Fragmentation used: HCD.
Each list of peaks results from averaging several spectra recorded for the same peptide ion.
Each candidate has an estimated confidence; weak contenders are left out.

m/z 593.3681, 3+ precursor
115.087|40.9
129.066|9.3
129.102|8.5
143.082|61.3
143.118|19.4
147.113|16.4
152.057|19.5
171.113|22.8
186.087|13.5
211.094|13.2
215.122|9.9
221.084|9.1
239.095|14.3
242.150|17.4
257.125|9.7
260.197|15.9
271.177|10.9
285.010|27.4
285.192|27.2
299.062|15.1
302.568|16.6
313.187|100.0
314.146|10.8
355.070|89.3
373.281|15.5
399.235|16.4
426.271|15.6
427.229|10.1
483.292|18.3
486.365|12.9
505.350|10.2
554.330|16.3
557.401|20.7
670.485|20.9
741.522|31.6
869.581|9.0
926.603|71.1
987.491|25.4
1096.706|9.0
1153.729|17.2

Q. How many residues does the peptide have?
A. 19 residues.

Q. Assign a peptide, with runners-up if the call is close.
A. [Carbamyl]-VAVLGAAGGIGQALALLLK [99%]

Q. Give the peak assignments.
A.
115.087  a(1)
129.066  GA internal
129.102  y(1)-H2O
143.082  b(1)
143.118  AV-CO internal
147.113  y(1)
171.113  AV internal
186.087  GQ internal
242.150  LGA internal
257.125  GQA internal
260.197  y(2)
285.192  a(3)
313.187  b(3)
373.281  y(3)
426.271  b(4)
483.292  b(5)
486.365  y(4)
554.330  b(6)
557.401  y(5)
670.485  y(6)
741.522  y(7)
869.581  y(8)
926.603  y(9)
1096.706  y(11)
1153.729  y(12)

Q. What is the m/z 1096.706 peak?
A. m/z: 1096.706 | Ion: y(11) | Description: the last 11 residues (GIGQALALLLK), charge 1+

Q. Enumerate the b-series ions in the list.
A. b1, b3, b4, b5 and b6.

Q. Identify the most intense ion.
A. Assignment for m/z 313.187: b(3), i.e. the first 3 residues (VAV), charge 1+.